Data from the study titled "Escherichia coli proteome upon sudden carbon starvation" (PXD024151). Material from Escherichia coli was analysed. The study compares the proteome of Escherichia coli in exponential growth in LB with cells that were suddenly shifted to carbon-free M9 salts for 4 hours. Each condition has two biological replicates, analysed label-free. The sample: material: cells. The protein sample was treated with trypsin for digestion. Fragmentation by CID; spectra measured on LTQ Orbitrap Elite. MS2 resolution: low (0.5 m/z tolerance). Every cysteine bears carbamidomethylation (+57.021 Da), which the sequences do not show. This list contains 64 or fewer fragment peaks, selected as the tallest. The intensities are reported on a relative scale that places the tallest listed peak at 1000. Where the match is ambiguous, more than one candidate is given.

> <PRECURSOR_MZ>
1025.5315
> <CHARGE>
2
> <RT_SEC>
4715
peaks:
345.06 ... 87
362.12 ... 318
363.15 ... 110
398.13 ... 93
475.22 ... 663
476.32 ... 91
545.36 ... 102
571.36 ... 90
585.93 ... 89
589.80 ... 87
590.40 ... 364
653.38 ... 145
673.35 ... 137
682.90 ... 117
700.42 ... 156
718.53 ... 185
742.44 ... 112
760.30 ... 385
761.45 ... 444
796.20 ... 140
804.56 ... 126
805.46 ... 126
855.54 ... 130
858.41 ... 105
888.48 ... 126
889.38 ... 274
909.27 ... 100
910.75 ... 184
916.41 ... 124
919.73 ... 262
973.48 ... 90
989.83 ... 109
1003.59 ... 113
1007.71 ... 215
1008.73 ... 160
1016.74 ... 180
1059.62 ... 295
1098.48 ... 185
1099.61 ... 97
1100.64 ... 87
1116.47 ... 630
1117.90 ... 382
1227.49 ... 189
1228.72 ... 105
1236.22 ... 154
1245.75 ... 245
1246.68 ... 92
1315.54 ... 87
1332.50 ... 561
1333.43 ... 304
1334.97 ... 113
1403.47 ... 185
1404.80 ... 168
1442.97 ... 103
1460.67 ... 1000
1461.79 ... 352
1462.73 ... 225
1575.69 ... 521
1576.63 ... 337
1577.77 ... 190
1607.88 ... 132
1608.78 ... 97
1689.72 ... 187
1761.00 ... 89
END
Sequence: VIETFGASEGGNKGIDIAGSK
Match probability: 0.99
Molecular formula: C88H144N24O32
Intensity explained: 66%
Bond coverage: 12 of 20
Source protein: Murein hydrolase activator NlpD (nlpD, P0ADA3)
Species: Escherichia coli
Explained peaks: 1460.67: y(16), 475.22: y(5), 1116.47: y(12), 1332.50: y(14), 1575.69: b(16), 760.30: y(8), 590.40: y(6) or b(5), 1461.79: y(16) 13C, 1576.63: b(16) 13C, 362.12: y(4), 1333.43: y(14) 13C, 1059.62: y(11), 919.73: y(19)²⁺, 1245.75: y(13), 1227.49: y(13)-H2O, 1403.47: y(15), 718.53: b(7), 1098.48: y(12)-H2O, 1016.74: p-H2O²⁺, 700.42: b(7)-H2O, 1607.88: y(17), 805.46: b(8), 804.56: y(17)²⁺, 888.48: y(9), 916.41: b(9)-H2O, 742.44: y(8)-H2O, 363.15: y(4) 13C, 1099.61: y(12)-H2O 13C, 1608.78: y(17) 13C, 1246.68: y(13) 13C, 476.32: y(5) 13C, 973.48: b(10)-H2O, 345.06: y(4)-NH3, 1315.54: y(14)-NH3